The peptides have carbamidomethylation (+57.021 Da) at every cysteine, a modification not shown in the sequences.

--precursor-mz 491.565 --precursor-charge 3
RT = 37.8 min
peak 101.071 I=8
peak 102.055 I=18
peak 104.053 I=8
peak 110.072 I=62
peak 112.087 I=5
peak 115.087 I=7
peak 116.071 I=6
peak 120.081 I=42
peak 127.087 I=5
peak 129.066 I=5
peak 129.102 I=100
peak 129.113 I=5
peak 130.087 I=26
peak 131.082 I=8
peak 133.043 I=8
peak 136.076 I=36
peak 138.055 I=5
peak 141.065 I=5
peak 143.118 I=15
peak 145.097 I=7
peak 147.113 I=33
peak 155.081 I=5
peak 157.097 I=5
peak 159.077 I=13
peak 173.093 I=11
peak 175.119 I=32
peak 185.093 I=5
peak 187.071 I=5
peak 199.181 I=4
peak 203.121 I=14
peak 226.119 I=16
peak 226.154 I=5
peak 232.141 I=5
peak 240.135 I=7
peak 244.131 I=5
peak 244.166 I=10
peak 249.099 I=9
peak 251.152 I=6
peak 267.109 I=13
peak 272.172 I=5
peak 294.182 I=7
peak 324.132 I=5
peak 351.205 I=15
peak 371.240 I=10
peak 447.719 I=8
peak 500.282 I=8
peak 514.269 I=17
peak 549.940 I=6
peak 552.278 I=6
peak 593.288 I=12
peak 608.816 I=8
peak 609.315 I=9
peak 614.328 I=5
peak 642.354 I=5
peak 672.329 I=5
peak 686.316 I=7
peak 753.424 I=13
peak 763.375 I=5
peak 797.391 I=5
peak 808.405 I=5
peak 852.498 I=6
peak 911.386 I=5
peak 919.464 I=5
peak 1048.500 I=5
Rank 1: TGEHEYNKYGFK (0.99)
Modified residues: none
Elemental formula: C67H93N17O21
Cleavages seen: 10 of 11
Protein: Mandelate racemase/muconate lactonizing enzyme C-terminal domain-containing protein (DPMN_032299, A0A9D4M4F7)
Position in protein: 277-288
Termini: one end was not made by the enzyme
Order taken from the database: Y6-N7
Fragment matches: 102.055 (imm(E)) | 110.072 (imm(H)) | 120.081 (imm(F)) | 129.102 (y1-H2O) | 130.087 (y1-NH3) | 131.082 (a2) | 136.076 (imm(Y)) | 141.065 (b2-H2O) | 147.113 (y1) | 159.077 (b2) | 294.182 (y2) | 324.132 (internal GEH) | 351.205 (y3) | 514.269 (y4) | 593.288 (y9²⁺) | 642.354 (y5) | 686.316 (y11²⁺) | 919.464 (y7) | 1048.500 (y8)

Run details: Taxon: Dreissena rostriformis bugensis. Quagga mussels (Dreissena bugensis) were exposed for nine days to microplastic particles of polyamide, polyethylene terephthalate, polystyrene or polylactic acid, or to ground mussel shell as a natural particle control. Behaviour, antioxidant enzyme activity and the digestive gland proteome were compared between exposure groups. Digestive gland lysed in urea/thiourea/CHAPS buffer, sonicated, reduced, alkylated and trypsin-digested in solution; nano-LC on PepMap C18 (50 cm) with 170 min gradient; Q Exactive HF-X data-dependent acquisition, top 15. The proteins had been digested by trypsin. The instrument in this experiment was Q Exactive HF-X.